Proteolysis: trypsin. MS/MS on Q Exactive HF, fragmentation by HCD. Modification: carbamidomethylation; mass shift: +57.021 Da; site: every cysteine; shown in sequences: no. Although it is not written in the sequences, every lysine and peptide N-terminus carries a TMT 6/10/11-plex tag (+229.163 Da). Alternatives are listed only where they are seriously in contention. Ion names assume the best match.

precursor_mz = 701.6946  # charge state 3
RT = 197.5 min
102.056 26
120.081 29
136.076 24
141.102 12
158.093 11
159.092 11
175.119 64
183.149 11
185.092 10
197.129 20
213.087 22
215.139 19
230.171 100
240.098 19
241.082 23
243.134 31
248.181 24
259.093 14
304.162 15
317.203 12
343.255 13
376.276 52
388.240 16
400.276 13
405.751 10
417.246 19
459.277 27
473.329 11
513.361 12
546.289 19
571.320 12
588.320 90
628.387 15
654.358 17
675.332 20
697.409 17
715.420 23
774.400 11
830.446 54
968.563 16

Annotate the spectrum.
175.119 [y1 +R] | 304.162 [y2 +E] | 417.246 [y3 +L] | 546.289 [y4 +E] | 675.332 [y5 +E] | 774.400 [y6 +V] | 317.203 [b1 +S] | 388.240 [b2 +A] | 459.277 [b3 +A] | 588.320 [b4 +E] | 830.446 [b6 +LE] | 158.093 [y1-NH3] | 102.056 [imm. E] | 230.171 [cleaved tag]

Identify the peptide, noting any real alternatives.
SAAELELEEQVEELER, probability 0.99

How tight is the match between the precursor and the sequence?
Expected m/z 701.6933; deviation +1.8 ppm.

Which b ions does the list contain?
b1, b2, b3, b4 and b6.